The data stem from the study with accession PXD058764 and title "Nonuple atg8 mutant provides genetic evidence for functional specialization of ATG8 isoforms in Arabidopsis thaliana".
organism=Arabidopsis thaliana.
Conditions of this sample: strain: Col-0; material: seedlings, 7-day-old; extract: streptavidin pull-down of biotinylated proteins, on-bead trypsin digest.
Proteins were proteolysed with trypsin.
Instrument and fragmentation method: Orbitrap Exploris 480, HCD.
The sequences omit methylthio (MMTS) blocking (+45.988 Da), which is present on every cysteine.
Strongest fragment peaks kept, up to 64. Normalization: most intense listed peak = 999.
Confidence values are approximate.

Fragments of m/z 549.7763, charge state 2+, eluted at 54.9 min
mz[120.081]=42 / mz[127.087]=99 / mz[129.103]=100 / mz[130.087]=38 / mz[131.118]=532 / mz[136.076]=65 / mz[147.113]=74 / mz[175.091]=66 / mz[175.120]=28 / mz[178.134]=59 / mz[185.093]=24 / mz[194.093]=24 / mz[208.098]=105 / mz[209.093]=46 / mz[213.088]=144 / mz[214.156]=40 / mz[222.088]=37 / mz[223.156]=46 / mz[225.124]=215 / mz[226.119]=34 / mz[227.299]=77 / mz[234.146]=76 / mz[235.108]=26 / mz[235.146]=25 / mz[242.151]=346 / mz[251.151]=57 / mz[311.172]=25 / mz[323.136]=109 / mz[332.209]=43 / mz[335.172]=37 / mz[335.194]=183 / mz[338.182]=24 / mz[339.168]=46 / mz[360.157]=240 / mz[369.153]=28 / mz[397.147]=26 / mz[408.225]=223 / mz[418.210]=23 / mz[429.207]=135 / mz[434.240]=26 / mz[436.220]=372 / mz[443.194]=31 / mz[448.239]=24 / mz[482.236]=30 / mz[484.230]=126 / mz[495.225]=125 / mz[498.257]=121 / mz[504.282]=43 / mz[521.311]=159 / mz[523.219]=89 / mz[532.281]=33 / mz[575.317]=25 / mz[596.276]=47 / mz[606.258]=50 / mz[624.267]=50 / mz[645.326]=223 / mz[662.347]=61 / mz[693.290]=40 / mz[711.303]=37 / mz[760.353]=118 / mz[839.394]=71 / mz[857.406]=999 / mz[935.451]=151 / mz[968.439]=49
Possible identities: {"IQPDFYTSK": "99%"}
Molecular formula: C51H75N11O16
Calculated monoisotopic mass: 1097.5393 Da
Error: -1.2 ppm
Observed mass: 1097.538 Da
Ion assignments:
857.406  y7
436.220  b4-H2O
242.151  b2
360.157  int(PDF)
645.326  y5
225.124  b2-NH3
335.194  y3
213.088  int(PD)
429.207  y7^2
484.230  y8-H2O^2
498.257  y4
760.353  y6
129.103  y1-H2O
523.219  int(PDFY)
234.146  y2
147.113  y1
839.394  y7-H2O
136.076  imm(Y)
624.267  int(PDFYT)
968.439  y8-NH3
120.081  imm(F)
214.156  a2
130.087  y1-NH3
711.303  int(PDFYTS)
226.119  int(QP)
185.093  int(PD-CO)